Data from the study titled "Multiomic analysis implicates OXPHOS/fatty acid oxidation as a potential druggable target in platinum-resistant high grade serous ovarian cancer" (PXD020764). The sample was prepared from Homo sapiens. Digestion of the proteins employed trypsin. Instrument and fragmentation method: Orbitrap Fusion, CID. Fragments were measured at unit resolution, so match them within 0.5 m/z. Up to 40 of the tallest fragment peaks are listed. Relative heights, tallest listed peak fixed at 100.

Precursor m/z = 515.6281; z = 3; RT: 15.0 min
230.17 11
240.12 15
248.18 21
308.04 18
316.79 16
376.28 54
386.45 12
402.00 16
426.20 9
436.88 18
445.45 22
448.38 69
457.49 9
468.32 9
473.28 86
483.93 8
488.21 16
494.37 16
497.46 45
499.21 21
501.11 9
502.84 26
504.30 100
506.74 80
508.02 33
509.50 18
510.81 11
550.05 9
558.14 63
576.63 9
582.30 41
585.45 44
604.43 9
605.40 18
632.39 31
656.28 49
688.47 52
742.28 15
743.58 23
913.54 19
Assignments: y2 504.30; b6-18^2+ 448.38; y1 376.28; b4 656.28; b8^2+ or b3 585.45; y3 632.39; y5^2+ 445.45; b6 913.54; y4^2+ 402.00; y3^2+ 316.79; b2 488.21; b6^2+ 457.49
Best candidate: (+229.16)-EEPASK(+42.01)QQK(+229.16) - 99%
PTMs: a TMT 6/10/11-plex tag on the N-terminus, acetylation on K6 and a TMT 6/10/11-plex tag on K9
Chemical formula: C61[13C]8H115N15[15N]2O22
Error: +0.8 ppm
Share of listed intensity explained: 39%
Bonds covered: 6 of 8
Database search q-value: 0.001
Source protein: Lupus La protein (SSB, P05455)
Position in protein: 392-400
Species: Homo sapiens
Measured neutral mass: 1543.862 Da